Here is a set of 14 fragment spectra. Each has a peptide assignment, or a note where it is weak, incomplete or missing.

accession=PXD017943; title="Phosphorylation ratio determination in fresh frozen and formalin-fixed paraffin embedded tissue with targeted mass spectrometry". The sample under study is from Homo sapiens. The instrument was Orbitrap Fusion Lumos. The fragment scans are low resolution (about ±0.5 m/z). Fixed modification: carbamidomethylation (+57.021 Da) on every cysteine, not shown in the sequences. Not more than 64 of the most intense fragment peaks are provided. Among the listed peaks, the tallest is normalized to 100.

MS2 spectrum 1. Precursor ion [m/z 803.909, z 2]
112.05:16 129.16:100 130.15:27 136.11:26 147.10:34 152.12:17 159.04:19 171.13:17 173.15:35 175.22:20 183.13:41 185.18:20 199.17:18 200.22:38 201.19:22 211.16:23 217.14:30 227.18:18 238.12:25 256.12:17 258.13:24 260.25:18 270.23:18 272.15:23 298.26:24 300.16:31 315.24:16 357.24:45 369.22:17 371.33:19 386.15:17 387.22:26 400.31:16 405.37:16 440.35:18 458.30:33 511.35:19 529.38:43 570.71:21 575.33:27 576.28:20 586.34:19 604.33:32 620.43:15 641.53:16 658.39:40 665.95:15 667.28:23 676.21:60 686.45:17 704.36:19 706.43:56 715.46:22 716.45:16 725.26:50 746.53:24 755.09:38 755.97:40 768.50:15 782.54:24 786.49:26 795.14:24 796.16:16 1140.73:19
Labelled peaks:
y1 +K	147.10
y2 +I	260.25
y3 +P	357.24
y4 +T	458.30
y5 +K	586.34
y7 +PV	782.54
y13^2	725.26
y14^2 +S	768.50
b2 +AS	159.04
b3 +P	256.12
b4 +L	369.22
b7 +SSD	658.39
y1-H2O	129.16
y4-H2O	440.35
y11-H3PO4	1140.73
b3-H2O	238.12
y12^2 or y13-H3PO4^2	676.21
parent-H3PO4^2	755.09
parent-H2O^2	795.14
Top hit: ASPLSSDS[Phospho]PVKTPIK [0.85]; else ASPLSS[Phospho]DSPVKTPIK [0.10]
Localization is not certain.
Elemental formula: C67H116N17O26P
Backbone bonds with an ion: 11 of 14
Neutral mass: 1605.803 Da

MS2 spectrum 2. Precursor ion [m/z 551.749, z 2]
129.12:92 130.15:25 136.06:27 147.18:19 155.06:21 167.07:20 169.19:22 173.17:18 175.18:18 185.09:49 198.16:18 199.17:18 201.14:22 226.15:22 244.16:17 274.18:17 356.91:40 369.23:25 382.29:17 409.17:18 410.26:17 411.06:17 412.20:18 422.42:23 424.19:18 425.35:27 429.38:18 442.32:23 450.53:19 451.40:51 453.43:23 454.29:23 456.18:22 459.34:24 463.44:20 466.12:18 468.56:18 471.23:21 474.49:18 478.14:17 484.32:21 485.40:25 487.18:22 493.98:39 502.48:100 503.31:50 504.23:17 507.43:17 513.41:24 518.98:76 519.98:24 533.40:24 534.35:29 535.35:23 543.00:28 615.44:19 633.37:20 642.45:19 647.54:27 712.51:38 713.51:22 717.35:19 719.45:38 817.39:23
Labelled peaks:
y1 +R	175.18
y3 +PP	369.23
y5 +PS[Phospho]	633.37
y7 +PS	817.39
b2 +SP	185.09
y7-H3PO4	719.45
b2-H2O	167.07
parent-H3PO4^2	502.48
parent-H2O^2	543.00
Top hit: SPTPSPS[Phospho]PPR [0.65]; else SPTPS[Phospho]PSPPR [0.30]
Localization is not certain.
Neutral mass: 1101.483 Da

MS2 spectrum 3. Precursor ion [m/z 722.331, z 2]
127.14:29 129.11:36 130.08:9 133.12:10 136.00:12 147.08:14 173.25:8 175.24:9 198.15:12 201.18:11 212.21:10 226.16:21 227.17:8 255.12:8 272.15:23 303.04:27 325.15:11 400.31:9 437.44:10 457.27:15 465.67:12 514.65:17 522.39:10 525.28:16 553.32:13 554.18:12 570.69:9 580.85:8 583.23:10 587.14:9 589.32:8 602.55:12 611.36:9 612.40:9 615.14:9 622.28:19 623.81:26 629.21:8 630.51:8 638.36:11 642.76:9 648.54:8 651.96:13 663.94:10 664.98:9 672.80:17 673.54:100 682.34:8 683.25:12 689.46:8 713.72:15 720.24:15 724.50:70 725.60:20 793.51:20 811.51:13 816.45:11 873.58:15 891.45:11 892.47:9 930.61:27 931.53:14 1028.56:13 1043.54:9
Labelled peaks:
y1 +R	175.24
y2 +P	272.15
y3 +Q	400.31
y4 +G	457.27
y7 +PGL	724.50
y8 +S[Phospho]	891.45
y9 +H	1028.56
b3 +AAC	303.04
b5 +LH	553.32
b6 +S[Phospho]	720.24
y2-NH3	255.12
y8-H3PO4	793.51
y9-H3PO4	930.61
y10-H3PO4	1043.54
b6-H3PO4	622.28
a5	525.28
parent-H3PO4^2	673.54
y7 M+1	725.60
y9-H3PO4 M+1	931.53
Top hit: AACLHS[Phospho]PGLGQPR [0.99]
Elemental formula: C57H95N20O20PS
Backbone bonds with an ion: 8 of 12
Neutral mass: 1442.647 Da

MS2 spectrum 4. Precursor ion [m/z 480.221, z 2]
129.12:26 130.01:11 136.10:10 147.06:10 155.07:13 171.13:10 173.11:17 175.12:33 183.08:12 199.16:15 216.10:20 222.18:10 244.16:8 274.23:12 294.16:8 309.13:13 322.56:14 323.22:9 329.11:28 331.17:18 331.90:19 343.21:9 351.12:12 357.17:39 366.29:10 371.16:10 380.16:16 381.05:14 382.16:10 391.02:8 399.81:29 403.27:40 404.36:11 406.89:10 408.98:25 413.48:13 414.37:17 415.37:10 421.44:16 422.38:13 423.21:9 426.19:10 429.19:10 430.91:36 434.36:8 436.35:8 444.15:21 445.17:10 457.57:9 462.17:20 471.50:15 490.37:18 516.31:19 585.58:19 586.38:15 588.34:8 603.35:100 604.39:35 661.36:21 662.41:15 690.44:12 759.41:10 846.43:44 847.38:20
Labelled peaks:
y1 +R	175.12
y4 +GNG	403.27
y5 +L	516.31
y6 +S	603.35
y7 +Y[Phospho]	846.43
b2 +LY[Phospho]	357.17
b3 +S	444.15
b3-H2O	426.19
a2	329.11
parent-H2O^2	471.50
y4 M+1	404.36
y6 M+1	604.39
y7 M+1	847.38
Top hit: LY[Phospho]SLGNGR [0.99]
Elemental formula: C38H63N12O15P
Backbone bonds with an ion: 5 of 7
Neutral mass: 958.427 Da

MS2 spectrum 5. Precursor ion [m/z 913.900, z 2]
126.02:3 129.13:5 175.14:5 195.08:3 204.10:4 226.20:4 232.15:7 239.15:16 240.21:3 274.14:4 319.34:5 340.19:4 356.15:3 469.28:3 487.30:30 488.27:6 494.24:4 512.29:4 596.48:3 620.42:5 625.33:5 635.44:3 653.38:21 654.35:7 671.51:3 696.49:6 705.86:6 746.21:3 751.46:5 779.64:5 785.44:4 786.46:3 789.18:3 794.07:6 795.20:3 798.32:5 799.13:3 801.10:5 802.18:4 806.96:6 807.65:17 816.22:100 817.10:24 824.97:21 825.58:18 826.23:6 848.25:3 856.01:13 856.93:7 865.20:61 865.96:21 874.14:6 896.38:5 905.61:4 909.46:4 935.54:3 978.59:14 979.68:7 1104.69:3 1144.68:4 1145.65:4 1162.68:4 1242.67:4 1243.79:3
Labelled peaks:
y1 +R	175.14
y2 +G	232.15
y3 +S	319.34
y5 +PA	487.30
y7 +PS[Phospho]	751.46
b2 +TH	239.15
b3 +T	340.19
b5 +TA	512.29
b6 +L	625.33
b7 +A	696.49
b9 +GR	909.46
y5-H2O	469.28
y7-H3PO4	653.38
b5-H2O	494.24
b10-H3PO4	978.59
b12-H3PO4	1242.67
b14-H3PO4^2	705.86
parent-H3PO4^2	865.20
y5 M+1	488.27
b10-H3PO4 M+1	979.68
b12-H3PO4 M+1	1243.79
Top hit: THTTALAGRS[Phospho]PS[Phospho]PASGR [0.98]
Elemental formula: C68H117N25O30P2
Backbone bonds with an ion: 11 of 16
Neutral mass: 1825.785 Da

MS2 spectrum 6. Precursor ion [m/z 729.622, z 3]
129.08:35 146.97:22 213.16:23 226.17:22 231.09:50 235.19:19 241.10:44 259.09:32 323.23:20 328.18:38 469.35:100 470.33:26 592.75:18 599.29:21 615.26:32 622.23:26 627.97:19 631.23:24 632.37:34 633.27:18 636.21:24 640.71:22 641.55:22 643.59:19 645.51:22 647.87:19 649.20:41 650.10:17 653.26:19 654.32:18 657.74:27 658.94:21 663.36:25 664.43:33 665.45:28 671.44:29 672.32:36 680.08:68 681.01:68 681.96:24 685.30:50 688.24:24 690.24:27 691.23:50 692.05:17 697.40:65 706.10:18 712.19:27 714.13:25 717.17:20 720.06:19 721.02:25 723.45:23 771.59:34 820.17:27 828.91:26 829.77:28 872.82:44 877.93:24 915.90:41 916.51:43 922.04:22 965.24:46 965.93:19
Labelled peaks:
y1 +K	146.97
y4 +PPK	469.35
y4^2	235.19
y10^2	640.71
y14^2	877.93
y16^2 +SS	965.24
b2 +EE	259.09
b6	663.36
y1-H2O	129.08
y12-H3PO4^2	714.13
y13-H3PO4^2	771.59
y14-H3PO4^2	828.91
y16-H3PO4^2	915.90
b2-H2O	241.10
a2	231.09
parent-H3PO4^3	697.40
y4 M+1	470.33
Top hit: EESSDDEDKES[Phospho]EEEPPKK [0.99]
Elemental formula: C84H132N21O45P
Backbone bonds with an ion: 6 of 17
Neutral mass: 2185.844 Da

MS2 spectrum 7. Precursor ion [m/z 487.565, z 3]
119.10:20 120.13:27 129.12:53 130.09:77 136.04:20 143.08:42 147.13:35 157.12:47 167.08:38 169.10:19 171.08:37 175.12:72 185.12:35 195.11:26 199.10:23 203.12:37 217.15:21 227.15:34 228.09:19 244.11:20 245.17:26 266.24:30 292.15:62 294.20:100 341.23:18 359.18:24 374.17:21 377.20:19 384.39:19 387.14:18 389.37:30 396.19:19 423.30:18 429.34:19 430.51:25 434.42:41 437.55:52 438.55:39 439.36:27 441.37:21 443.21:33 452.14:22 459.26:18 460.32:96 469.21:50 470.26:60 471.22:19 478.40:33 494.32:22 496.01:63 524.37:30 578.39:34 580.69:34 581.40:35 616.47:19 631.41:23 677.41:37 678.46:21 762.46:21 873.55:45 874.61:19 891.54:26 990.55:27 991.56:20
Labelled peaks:
y1 +K	147.13
y2 +F	294.20
y6^2	430.51
b2 +TT	203.12
y1-H2O	129.12
y3-H3PO4	377.20
y4-H3PO4	524.37
y6-H3PO4	762.46
y7-H3PO4	891.54
y8-H3PO4	990.55
y11-H3PO4^2	631.41
b2-H2O	185.12
a2	175.12
F immonium	120.13
y8-H3PO4 M+1	991.56
Top hit: TTGIVETHFT[Phospho]FK [0.80]; else TTGIVET[Phospho]HFTFK [0.20]
Localization is not certain.
Neutral mass: 1459.673 Da

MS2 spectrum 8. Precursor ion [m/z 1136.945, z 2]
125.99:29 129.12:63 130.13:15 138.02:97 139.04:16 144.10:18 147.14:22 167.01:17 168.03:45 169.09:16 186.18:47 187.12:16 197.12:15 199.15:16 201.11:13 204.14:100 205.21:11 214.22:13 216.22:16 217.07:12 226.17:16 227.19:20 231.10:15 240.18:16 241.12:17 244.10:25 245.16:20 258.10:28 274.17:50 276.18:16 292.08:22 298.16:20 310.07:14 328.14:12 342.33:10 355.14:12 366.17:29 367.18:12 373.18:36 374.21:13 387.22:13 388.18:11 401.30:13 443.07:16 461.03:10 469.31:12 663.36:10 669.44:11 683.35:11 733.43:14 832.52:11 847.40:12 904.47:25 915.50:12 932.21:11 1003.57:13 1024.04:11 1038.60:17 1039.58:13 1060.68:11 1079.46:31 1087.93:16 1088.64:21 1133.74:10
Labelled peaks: no ion series assigned
Top hit: no peptide assigned
Neutral mass: 2271.875 Da

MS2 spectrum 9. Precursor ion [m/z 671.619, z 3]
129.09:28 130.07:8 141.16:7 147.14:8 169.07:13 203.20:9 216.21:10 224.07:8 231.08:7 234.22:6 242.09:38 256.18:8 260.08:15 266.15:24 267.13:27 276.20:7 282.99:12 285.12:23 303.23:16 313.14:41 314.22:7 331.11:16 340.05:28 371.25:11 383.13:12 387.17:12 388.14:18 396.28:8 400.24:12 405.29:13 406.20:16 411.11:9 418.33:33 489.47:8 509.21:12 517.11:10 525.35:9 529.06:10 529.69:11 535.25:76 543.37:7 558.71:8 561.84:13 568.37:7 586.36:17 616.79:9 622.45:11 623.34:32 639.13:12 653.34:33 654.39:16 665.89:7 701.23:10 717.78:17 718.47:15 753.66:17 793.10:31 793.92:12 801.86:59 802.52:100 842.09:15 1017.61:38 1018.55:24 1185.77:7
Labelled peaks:
y1 +K	147.14
y2 +S	234.22
y4 +PS	418.33
y5 +A	489.47
y11	1017.61
y11^2	509.21
y13^2 +SK	616.79
y15^2 +SD	717.78
y16^2 +A	753.66
y17^2 +P	801.86
y17^3	535.25
b2 +S[Phospho]D	282.99
b3 +G	340.05
b4 +A	411.11
y1-H2O	129.09
y2-H2O	216.21
y3-H2O	303.23
y4-H2O	400.24
y6-NH3	543.37
y17-H2O^2	793.10
b3-H3PO4	242.09
b4-H3PO4	313.14
b7-H3PO4	568.37
parent-H3PO4^3	639.13
y11 M+1	1018.55
Top hit: S[Phospho]DGAPASDSKPGSSEAAPSSK [0.95]
Elemental formula: C77H126N23O38P
Backbone bonds with an ion: 11 of 20
Neutral mass: 2011.835 Da

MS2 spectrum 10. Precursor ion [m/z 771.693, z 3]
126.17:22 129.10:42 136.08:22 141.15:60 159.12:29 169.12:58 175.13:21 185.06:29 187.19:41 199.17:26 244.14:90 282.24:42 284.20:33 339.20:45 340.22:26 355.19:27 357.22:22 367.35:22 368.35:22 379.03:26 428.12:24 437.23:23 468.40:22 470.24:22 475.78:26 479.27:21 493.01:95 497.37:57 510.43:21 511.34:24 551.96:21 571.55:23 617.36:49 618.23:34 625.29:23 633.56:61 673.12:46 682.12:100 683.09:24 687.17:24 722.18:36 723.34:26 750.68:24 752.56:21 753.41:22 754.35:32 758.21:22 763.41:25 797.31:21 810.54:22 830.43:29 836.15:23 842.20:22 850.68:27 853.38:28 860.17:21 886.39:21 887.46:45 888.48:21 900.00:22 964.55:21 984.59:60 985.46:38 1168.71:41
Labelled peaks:
y1 +R	175.13
y6	617.36
y9 +GGV	830.43
y10 +G	887.46
y11 +P	984.59
y11^2	493.01
y13 +PS	1168.71
y14^2 +P	633.56
y15^2 +P	682.12
y19^2	900.00
b4	357.22
y16-H2O^2	763.41
b4-H2O	339.20
b10-H3PO4	853.38
b17-H3PO4^2	722.18
b18-H3PO4^2	750.68
y10 M+1	888.48
y11 M+1	985.46
Top hit: ASPTGTPGTT[Phospho]PPPSPGGGVGGAAWR [0.45]; else ASPTGT[Phospho]PGTTPPPSPGGGVGGAAWR [0.30]; else AS[Phospho]PTGTPGTTPPPSPGGGVGGAAWR [0.15]; else ASPTGTPGTTPPPS[Phospho]PGGGVGGAAWR [0.05]
Localization is not certain.
Neutral mass: 2312.057 Da

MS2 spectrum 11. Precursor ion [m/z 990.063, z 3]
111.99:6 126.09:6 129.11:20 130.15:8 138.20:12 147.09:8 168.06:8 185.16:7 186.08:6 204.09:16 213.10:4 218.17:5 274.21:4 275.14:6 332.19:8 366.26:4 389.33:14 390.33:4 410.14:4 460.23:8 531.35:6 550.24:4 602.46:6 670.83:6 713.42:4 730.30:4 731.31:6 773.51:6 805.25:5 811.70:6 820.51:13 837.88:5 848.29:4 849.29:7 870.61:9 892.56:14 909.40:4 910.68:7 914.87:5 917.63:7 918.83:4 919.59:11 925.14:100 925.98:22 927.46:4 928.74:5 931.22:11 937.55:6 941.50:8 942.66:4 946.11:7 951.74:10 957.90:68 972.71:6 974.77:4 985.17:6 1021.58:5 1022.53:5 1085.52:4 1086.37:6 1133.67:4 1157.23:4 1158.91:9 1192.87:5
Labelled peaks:
y1 +K	147.09
y2 +A	218.17
y3 +G	275.14
y3^2	138.20
y4 +G	332.19
y5 +G	389.33
y6 +A	460.23
y7 +A	531.35
y9 +EA	731.31
y9^2	366.26
y25^3	919.59
b2 +LV	213.10
b7	909.40
b26^3	941.50
y1-H2O	129.11
y9-H2O	713.42
b11-H3PO4^2	670.83
a2	185.16
y24-H2O^3 or y24-NH3^3	870.61
parent-H3PO4^3	957.90
y5 M+1	390.33
Top hit: LVEDERS[Phospho]DREETES[Phospho]SEGEEAAAGGGAK [0.40]; else LVEDERS[Phospho]DREET[Phospho]ESSEGEEAAAGGGAK [0.25]; else LVEDERS[Phospho]DREETESS[Phospho]EGEEAAAGGGAK [0.15]; else LVEDERSDREETES[Phospho]S[Phospho]EGEEAAAGGGAK [0.15]
Localization is not certain.
Neutral mass: 2967.167 Da

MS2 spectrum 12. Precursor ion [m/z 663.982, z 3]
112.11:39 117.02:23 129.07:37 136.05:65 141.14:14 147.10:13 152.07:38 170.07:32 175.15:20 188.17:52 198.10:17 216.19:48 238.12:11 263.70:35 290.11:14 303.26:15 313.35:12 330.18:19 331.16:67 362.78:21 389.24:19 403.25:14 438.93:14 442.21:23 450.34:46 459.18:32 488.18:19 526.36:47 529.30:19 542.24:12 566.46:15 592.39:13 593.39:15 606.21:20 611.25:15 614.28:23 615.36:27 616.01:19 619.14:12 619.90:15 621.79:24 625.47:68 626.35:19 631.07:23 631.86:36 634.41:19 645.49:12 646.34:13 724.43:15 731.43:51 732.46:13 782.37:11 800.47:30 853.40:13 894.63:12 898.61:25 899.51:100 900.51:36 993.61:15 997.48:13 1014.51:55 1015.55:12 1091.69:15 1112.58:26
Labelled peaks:
y1 +K	147.10
y4 +PPT	442.21
y5 +S	529.30
y9	899.51
y9^2	450.34
y13^2	634.41
b3 +RSS	331.16
b4 +Q	459.18
b6-H3PO4^2	313.35
a2	216.19
a3	303.26
a1 or y1-H2O	129.07
y7 or b14^2	731.43
y9 M+1	900.51
Top hit: RSSQPS[Phospho]PTAVPASDSPPTK [0.95]
Elemental formula: C80H133N24O33P
Backbone bonds with an ion: 7 of 18
Neutral mass: 1988.924 Da

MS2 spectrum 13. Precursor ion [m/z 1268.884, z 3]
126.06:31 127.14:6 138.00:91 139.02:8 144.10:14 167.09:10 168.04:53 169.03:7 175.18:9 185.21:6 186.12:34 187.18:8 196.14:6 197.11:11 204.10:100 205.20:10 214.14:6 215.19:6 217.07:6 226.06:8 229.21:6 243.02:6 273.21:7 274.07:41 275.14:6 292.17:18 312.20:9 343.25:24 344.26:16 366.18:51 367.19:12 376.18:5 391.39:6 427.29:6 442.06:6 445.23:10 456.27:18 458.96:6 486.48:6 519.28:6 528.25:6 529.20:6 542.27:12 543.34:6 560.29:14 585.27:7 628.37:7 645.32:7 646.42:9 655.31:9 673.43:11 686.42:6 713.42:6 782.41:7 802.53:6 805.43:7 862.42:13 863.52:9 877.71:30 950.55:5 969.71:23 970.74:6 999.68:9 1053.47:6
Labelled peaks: no ion series assigned
Top hit: unknown
Neutral mass: 3803.630 Da

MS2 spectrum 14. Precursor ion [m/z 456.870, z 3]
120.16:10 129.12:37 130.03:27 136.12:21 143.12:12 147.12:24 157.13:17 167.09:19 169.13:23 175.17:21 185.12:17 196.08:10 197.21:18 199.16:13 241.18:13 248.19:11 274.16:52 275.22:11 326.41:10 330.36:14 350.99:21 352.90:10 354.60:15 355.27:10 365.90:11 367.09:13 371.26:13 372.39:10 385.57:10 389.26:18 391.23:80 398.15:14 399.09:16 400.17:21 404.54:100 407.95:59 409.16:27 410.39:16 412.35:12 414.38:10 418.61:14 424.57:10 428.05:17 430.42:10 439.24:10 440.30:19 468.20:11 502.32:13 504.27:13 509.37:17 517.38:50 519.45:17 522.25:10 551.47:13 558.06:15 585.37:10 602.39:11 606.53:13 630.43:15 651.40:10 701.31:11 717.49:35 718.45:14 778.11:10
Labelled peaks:
y1 +R	175.17
y2 +V	274.16
y3 +D	389.26
y4 +L	502.32
y5 +Q	630.43
y6 +S	717.49
y8^2 +YH	509.37
y9^2 +P	558.06
y3-H2O	371.26
b2-H3PO4 or y1-H2O	157.13
y7^2 or y10^3	428.05
parent-H3PO4^3	424.57
Y immonium	136.12
y6 M+1	718.45
Top hit: SS[Phospho]PYHSQLDVR [0.75]; else S[Phospho]SPYHSQLDVR [0.20]
Localization is not certain.
Neutral mass: 1367.588 Da